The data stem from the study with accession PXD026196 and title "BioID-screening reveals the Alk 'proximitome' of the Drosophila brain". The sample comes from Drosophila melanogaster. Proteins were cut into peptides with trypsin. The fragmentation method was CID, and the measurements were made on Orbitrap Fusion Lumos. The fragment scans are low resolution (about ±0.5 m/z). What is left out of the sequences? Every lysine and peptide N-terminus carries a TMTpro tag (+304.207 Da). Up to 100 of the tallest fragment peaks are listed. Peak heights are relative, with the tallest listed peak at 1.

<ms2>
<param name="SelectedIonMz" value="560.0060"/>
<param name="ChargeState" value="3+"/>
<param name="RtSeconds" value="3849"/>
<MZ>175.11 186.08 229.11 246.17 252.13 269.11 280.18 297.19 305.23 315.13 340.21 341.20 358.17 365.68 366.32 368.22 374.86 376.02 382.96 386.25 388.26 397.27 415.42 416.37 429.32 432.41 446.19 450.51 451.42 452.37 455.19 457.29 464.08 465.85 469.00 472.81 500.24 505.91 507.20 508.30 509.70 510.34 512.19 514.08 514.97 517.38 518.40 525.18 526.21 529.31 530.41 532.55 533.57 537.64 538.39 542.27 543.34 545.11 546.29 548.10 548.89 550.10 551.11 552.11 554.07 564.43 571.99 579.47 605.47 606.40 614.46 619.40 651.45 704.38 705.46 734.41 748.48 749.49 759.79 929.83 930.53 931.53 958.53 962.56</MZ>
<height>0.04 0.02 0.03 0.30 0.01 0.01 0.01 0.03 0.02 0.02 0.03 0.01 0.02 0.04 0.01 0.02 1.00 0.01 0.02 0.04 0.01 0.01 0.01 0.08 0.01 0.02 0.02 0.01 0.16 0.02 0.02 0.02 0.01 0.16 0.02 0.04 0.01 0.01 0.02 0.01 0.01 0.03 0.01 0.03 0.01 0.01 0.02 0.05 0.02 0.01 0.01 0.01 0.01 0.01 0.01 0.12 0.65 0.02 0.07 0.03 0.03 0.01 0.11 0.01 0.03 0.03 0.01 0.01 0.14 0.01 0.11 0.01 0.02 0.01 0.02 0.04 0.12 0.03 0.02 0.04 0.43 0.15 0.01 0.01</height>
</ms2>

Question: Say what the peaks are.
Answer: 451.42 -> y1+, 564.43 -> y2+, 748.48 -> y4+, 374.86 -> y4++, 472.81 -> y6++, 246.17 -> b2++, 734.41 -> b4+, 416.37 -> b5++, 930.53 -> b6+, 465.85 -> b6++, 614.46 -> b9++, 605.47 -> b9-H2O++, 554.07 -> precursor-H2O+++, 452.37 -> y1+ iso1, 749.49 -> y4+ iso1, 931.53 -> b6+ iso1

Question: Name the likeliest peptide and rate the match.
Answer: SVQDPVPSIK
Match confidence: 98%

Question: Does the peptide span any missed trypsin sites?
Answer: No, none.

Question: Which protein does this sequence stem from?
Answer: Ribosomal L1 domain-containing protein CG13096 (CG13096, Q9VLK2), residues 156 to 165.

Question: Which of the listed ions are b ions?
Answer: b2, b4, b5, b6 and b9.

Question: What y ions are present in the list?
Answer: y1, y2, y4 and y6.